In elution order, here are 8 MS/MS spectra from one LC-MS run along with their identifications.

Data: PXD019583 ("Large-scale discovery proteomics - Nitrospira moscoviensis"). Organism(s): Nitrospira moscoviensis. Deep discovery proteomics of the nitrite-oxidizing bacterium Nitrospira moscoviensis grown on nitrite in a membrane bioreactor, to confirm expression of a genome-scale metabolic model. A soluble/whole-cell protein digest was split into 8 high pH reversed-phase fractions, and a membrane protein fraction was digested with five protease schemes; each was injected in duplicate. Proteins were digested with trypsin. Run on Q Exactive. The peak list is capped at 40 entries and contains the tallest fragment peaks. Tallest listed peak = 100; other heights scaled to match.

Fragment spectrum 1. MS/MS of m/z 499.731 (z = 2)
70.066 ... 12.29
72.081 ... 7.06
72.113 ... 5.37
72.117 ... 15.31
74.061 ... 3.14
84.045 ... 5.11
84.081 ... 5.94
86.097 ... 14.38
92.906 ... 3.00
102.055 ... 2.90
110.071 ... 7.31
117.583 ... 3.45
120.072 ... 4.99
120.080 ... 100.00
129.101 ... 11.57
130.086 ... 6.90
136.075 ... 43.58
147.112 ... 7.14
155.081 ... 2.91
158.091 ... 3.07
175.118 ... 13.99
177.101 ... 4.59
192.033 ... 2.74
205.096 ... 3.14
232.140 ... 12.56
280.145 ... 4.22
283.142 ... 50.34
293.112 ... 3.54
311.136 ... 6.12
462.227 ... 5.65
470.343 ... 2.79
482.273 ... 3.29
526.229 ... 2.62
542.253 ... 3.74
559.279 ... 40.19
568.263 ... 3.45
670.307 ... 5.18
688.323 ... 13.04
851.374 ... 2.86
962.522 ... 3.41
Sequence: FYEPTEGR (99%)
Molecular formula: C45H63N11O15 | Calculated monoisotopic mass: 997.4505 Da | Bond coverage: 6 of 7 | From protein: Lipid A export ATP-binding/permease protein MsbA (msbA, A0A0K2GGG4) | Organism: Nitrospira moscoviensis
Ion assignments: 120.080: imm F, 283.142: a2, 136.075: imm Y, 559.279: y5, 175.118: y1, 688.323: y6, 232.140: y2, 70.066: imm P, 311.136: b2, 462.227: y4, 670.307: y6-H2O, 84.045: imm E-H2O, 280.145: y5++, 542.253: y5-NH3, 293.112: int YE, 74.061: imm T, 158.091: y1-NH3, 102.055: imm E, 851.374: y7

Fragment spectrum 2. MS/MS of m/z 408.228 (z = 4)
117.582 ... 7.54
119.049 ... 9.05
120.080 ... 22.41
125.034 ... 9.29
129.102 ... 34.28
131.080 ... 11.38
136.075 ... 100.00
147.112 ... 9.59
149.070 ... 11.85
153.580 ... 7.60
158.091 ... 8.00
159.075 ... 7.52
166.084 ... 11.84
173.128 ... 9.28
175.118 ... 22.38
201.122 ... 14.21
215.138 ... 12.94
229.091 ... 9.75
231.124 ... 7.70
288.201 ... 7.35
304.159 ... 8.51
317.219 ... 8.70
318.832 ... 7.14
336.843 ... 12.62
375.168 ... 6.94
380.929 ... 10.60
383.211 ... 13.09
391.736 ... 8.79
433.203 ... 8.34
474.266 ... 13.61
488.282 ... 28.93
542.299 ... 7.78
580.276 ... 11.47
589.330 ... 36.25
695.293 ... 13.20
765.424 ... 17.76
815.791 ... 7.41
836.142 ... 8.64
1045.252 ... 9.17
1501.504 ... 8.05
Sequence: KHEVTVAYITGNGLK (90%)
Molecular formula: C73H120N20O22 | Calculated monoisotopic mass: 1628.8886 Da | Bond coverage: 5 of 14 | From protein: Threonine synthase (thrC, A0A0K2GD70) | Organism: Nitrospira moscoviensis
Ion assignments: 136.075: imm Y, 589.330: y6, 129.102: y1-H2O, 488.282: y5, 765.424: b7, 383.211: b7++, 229.091: int GNG, 147.112: y1, 317.219: y3

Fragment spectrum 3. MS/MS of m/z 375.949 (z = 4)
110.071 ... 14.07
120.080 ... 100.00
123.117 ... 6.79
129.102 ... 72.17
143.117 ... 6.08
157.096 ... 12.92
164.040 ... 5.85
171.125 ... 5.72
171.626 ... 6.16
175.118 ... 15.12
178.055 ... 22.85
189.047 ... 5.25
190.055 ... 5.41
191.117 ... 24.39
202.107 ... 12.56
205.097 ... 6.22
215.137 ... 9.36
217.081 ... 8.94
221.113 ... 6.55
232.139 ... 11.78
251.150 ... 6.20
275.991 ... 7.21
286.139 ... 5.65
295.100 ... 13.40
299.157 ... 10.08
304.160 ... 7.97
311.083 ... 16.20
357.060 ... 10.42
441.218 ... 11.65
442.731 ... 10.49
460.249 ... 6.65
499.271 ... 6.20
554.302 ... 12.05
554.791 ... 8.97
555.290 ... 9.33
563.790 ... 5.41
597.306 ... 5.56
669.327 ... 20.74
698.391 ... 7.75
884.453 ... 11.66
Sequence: AFGVELSKDIHER (99%)
Molecular formula: C66H105N19O21 | Calculated monoisotopic mass: 1499.7732 Da | Bond coverage: 8 of 12 | From protein: Uncharacterized protein (NITMOv2_3625, A0A0K2GHC7) | Organism: Nitrospira moscoviensis
Ion assignments: 120.080: imm F, 129.102: int GV-CO, 191.117: a2, 669.327: y5, 175.118: y1, 110.071: imm H, 157.096: int GV, 554.302: y4, 884.453: y7, 441.218: y3, 442.731: y7++, 555.290: y9-H2O++ M+1, 554.791: y9-H2O++, 304.160: y2, 221.113: y3++, 205.097: int FG, 251.150: int IH, 499.271: y8++, 286.139: int GVE, 563.790: y9++

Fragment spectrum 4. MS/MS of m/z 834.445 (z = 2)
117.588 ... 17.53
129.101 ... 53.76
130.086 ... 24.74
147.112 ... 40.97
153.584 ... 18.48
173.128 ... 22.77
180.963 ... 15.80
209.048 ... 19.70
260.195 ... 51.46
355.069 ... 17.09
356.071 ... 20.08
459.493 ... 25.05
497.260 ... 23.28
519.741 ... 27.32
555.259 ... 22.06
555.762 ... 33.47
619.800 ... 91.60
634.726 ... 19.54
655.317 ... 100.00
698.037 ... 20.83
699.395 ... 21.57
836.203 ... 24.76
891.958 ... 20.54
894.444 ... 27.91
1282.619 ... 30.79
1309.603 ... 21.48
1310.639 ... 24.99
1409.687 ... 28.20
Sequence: TVHGLRDDVMNAVLK (90%)
Molecular formula: C71H122N22O22S | Calculated monoisotopic mass: 1666.8825 Da | Bond coverage: 6 of 14 | From protein: Glycine--tRNA ligase beta subunit (glyS, A0A0K2GG37) | Organism: Nitrospira moscoviensis
Ion assignments: 655.317: b12++, 619.800: b11++, 129.101: y1-H2O, 260.195: y2, 147.112: y1, 894.444: b8, 130.086: y1-NH3, 497.260: b9++, 173.128: a2

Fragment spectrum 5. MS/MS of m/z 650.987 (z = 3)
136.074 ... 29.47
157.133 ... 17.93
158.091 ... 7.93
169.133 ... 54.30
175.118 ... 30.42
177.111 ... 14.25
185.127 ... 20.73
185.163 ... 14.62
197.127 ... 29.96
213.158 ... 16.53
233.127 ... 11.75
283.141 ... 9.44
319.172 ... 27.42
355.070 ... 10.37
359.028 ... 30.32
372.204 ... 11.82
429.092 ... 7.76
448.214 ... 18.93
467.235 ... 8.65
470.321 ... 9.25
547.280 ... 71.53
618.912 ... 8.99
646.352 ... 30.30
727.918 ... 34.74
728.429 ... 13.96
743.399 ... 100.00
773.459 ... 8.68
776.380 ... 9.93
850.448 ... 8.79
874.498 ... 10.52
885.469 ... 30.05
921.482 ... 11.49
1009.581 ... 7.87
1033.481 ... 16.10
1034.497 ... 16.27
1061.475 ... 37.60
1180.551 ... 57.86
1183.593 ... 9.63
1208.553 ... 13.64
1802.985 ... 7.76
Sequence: YFRPYGYGGFPVVESGR (99%)
Molecular formula: C93H127N23O24 | Calculated monoisotopic mass: 1949.9424 Da | Bond coverage: 8 of 16 | From protein: Zinc metalloprotease (NITMOv2_0527, A0A0K2G7N7) | Organism: Nitrospira moscoviensis
Ion assignments: 743.399: y7, 547.280: y5, 1180.551: a10, 169.133: int PV-CO, 1061.475: b9, 175.118: y1, 646.352: y6, 197.127: int PV, 136.074: imm Y, 319.172: y3, 448.214: y4, 1033.481: a9, 1208.553: b10, 372.204: y7++, 283.141: a2, 467.235: b3, 158.091: y1-NH3

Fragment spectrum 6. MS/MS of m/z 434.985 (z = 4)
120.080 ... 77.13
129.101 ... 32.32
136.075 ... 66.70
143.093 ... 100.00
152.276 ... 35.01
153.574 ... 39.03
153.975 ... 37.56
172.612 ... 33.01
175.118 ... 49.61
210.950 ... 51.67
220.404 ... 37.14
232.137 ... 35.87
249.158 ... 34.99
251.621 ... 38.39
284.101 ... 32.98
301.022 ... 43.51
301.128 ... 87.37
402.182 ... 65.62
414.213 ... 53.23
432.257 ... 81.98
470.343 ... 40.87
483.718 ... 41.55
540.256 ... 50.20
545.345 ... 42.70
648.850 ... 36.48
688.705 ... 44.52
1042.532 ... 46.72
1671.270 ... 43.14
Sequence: IYHWIDHNILSLGR (90%)
Molecular formula: C81H121N23O20 | Calculated monoisotopic mass: 1735.9158 Da | Bond coverage: 6 of 13 | From protein: Folate/biopterin family MFS transporter (NITMOv2_0030, A0A0K2G6K1) | Organism: Nitrospira moscoviensis
Ion assignments: 432.257: y4, 136.075: imm Y, 414.213: b3, 540.256: b8++, 175.118: y1, 545.345: y5, 232.137: y2, 249.158: a2

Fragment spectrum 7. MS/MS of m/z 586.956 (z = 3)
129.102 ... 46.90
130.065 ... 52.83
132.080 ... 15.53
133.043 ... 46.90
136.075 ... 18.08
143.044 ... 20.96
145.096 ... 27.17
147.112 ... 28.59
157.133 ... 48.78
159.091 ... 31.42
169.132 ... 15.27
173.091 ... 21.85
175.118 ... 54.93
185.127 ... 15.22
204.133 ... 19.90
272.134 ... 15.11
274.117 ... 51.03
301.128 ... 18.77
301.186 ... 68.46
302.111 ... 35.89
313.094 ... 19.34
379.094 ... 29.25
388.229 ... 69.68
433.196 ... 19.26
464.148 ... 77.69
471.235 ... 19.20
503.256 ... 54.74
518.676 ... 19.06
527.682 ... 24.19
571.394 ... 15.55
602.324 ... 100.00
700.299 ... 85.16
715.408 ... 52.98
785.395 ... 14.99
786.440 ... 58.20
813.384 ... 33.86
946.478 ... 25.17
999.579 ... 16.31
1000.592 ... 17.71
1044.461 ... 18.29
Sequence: HYGLDNLC(+57.02)AIVDVNR (99%)
Molecular formula: C75H119N23O24S | Calculated monoisotopic mass: 1757.8519 Da | Bond coverage: 10 of 14 | From protein: Transketolase (Tktl, A0A0K2GG43) | Organism: Nitrospira moscoviensis
Ion assignments: 602.324: y5, 700.299: b6, 388.229: y3, 786.440: y7, 175.118: y1, 503.256: y4, 715.408: y6, 157.133: int AI-CO, 133.043: imm C(cam), 813.384: b7, 946.478: y8, 471.235: b4, 301.128: b2, 1044.461: b9, 136.075: imm Y, 185.127: int AI, 272.134: y2-NH3, 785.395: a7

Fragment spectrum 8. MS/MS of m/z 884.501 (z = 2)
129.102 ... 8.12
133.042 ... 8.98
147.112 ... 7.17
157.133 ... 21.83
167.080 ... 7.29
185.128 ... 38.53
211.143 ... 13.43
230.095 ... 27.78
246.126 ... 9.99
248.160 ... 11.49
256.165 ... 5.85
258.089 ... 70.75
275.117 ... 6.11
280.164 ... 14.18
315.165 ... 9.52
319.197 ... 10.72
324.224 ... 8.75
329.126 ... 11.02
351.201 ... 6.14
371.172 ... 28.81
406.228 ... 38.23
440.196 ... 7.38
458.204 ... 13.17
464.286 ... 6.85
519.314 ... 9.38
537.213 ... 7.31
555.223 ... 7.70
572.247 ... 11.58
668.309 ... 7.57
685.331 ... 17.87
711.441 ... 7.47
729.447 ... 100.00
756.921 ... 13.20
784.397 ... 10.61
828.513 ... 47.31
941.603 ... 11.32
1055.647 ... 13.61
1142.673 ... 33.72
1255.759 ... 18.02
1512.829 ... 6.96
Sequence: ALAPC(+57.02)LSNIVPLISATK (99%)
Molecular formula: C79H138N20O23S | Calculated monoisotopic mass: 1766.9964 Da | Bond coverage: 13 of 16 | From protein: Glycerol-3-phosphate dehydrogenase [NAD(P)+] (gpsA, A0A0K2G7I1) | Organism: Nitrospira moscoviensis
Ion assignments: 729.447: y7, 258.089: int PC(+57.02), 828.513: y8, 185.128: b2, 406.228: y4, 1142.673: y11, 371.172: int PC(+57.02)L, 230.095: int PC(+57.02)-CO, 157.133: a2, 1255.759: y12, 685.331: int PC(+57.02)LSNI, 1055.647: y10, 211.143: int PL, 756.921: y14++, 458.204: int PC(+57.02)LS, 572.247: int PC(+57.02)LSN, 248.160: y2, 941.603: y9, 329.126: int APC(+57.02), 319.197: y3, 315.165: int LSN, 519.314: y5, 133.042: imm C(cam), 324.224: int PLI, 129.102: y1-H2O, 711.441: y7-H2O, 147.112: y1, 1512.829: y14, 256.165: b3